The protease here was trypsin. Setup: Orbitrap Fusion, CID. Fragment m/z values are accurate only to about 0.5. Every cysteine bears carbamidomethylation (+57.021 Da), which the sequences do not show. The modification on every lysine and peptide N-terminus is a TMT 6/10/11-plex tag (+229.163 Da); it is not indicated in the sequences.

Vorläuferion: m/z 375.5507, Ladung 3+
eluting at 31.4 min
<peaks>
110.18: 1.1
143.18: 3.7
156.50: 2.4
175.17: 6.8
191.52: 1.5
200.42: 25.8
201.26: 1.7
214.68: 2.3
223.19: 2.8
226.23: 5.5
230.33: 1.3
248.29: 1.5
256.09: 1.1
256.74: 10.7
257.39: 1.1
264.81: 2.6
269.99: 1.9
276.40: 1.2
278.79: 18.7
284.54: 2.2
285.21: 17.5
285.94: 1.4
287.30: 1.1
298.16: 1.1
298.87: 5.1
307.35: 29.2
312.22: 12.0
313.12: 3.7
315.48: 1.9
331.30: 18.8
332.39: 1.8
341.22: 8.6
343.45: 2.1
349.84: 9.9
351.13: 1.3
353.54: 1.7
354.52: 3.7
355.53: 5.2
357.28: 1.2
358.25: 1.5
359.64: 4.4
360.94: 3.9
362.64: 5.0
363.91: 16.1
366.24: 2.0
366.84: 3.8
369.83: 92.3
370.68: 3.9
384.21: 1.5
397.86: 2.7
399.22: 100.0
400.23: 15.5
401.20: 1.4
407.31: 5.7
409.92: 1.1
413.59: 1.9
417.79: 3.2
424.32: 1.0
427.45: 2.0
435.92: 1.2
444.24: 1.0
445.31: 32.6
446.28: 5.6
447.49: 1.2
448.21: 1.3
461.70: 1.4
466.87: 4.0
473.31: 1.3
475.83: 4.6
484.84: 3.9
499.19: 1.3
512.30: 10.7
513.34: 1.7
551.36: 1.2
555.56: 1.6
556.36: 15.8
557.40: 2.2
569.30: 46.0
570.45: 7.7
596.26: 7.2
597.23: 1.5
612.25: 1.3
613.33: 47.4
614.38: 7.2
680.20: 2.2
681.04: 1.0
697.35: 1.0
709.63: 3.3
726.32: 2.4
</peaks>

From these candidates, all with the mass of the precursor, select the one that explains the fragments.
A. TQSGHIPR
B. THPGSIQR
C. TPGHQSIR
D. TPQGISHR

Candidate D: TPQGISHR. How many b and y ions match? 6 for A, 6 for B, 6 for C and 16 for D.

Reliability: 0.99
Ions assigned:
- y1, 175.17
- y3 2+, 200.42
- y4 2+, 256.74
- b3 2+, 278.79
- y5 2+, 285.21
- b4 2+, 307.35
- y2, 312.22
- b1, 331.30
- b5 2+, 363.91
- p-H2O 3+, 369.83
- y7 2+, 397.86
- y3, 399.22
- y3 iso1, 400.23
- b6 2+, 407.31
- b7 2+, 475.83
- y4, 512.30
- y4 iso1, 513.34
- b3, 556.36
- b3 iso1, 557.40
- y5, 569.30
- y5 iso1, 570.45
- b4, 613.33
- b4 iso1, 614.38